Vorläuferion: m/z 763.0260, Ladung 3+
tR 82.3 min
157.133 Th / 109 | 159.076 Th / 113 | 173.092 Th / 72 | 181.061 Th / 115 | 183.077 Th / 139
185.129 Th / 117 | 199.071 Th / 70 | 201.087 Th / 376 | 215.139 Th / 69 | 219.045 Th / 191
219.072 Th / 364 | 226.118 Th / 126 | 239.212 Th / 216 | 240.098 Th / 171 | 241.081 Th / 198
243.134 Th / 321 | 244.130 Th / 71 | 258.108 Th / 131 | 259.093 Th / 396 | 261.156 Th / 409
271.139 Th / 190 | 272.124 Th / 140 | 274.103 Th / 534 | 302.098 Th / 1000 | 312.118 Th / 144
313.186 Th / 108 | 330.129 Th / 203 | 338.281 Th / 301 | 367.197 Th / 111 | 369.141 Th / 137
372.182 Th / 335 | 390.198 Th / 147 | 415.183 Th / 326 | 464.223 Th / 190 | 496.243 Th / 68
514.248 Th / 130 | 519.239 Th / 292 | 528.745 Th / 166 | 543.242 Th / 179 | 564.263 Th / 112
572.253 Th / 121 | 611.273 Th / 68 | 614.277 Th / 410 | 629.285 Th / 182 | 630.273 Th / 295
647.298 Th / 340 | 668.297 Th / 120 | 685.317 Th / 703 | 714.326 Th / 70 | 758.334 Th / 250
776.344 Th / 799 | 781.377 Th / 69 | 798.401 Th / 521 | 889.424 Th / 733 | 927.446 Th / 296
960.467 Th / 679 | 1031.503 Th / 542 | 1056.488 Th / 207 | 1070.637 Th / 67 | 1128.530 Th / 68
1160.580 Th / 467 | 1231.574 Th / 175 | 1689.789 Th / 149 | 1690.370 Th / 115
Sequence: DE(+57.02)LQAALEEAEAALEQEENK - 55%; or D(+57.02)ELQAALEEAEAALEQEENK - 15%; or (+57.02)-DELQAALEEAEAALEQEENK - 5%
Observed mass: 2286.056 Da
Labelled peaks for the first candidate:
int. AL-CO 157.133
int. EA-CO 173.092
int. EA-H2O 183.077
int. AL 185.129
int. EA 201.087
int. LE-CO 215.139
int. EQ-H2O 240.098
int. EE-H2O 241.081
int. LE 243.134
y2-NH3 244.130
int. EQ 258.108
int. EE 259.093
y2 261.156
int. QAA 271.139
int. AEA 272.124
a2 274.103
b2 302.098
int. EEA-H2O 312.118
int. LQA 313.186
int. EEA 330.129
y3-H2O 372.182
y3 390.198
b3 415.183
y4 519.239
b4 543.242
b5 614.277
y5-H2O 629.285
y5-NH3 630.273
y5 647.298
b6-NH3 668.297
b6 685.317
y6-H2O 758.334
y6 776.344
b7-NH3 781.377
b7 798.401
y7 889.424
b8 927.446
y8 960.467
y9 1031.503
b9 1056.488
y11 1231.574

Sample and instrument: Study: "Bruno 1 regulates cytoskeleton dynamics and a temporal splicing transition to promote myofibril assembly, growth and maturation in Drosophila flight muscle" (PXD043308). The origin of the sample is Drosophila melanogaster. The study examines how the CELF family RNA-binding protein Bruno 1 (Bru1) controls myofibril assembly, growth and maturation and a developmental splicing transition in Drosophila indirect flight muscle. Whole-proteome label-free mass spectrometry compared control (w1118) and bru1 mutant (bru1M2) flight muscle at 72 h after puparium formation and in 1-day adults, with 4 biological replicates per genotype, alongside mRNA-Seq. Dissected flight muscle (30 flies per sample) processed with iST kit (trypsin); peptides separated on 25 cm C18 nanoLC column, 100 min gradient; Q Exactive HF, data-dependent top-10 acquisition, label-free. The peptides result from digestion with trypsin. The instrument was Q Exactive HF, and the fragmentation method was HCD.